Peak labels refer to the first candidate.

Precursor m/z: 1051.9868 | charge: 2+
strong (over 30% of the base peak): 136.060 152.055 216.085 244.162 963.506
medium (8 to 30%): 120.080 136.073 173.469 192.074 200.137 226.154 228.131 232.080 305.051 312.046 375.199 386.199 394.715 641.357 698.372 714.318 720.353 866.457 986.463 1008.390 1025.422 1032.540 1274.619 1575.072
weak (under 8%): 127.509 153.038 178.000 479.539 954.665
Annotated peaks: no ion series assigned
Candidate: unidentified
Measured neutral mass: 2101.959 Da

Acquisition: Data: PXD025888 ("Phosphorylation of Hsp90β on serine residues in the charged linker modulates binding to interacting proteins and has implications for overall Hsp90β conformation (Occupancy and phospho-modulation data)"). Origin (species): Homo sapiens. The measurements were made on Orbitrap Fusion.